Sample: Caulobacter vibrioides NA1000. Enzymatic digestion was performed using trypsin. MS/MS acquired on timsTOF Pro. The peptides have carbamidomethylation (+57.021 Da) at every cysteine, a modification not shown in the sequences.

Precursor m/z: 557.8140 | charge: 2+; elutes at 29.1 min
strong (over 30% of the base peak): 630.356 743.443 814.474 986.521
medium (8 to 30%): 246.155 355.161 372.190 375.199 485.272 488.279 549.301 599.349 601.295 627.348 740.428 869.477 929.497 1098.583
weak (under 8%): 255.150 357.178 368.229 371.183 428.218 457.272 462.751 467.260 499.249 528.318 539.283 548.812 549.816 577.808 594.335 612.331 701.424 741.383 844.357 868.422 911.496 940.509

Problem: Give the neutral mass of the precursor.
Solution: 1113.613 Da; that is (m/z − 1.00728) times 2.

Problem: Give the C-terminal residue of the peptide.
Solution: The residue is arginine (R).

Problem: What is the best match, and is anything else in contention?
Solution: KGDALAALEAR - near certain, 99%

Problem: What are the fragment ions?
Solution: y6 at 630.356 | y10 at 986.521 | y7 at 743.443 | y8 at 814.474 | b5 at 485.272 | y9 at 929.497 | prec-NH3++ at 549.301 | y2 at 246.155 | b4-NH3 at 355.161 | y4 at 488.279 | y3 at 375.199 | b7 at 627.348 | b9 at 869.477 | b4 at 372.190 | a7 at 599.349 | b8 at 740.428 | int. GDAL at 357.178 | b10 at 940.509 | b6-NH3 at 539.283 | b5-H2O at 467.260 | prec-H2O++ at 548.812 | y9-H2O at 911.496

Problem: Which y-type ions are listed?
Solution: y2, y3, y4, y6, y7, y8, y9 and y10.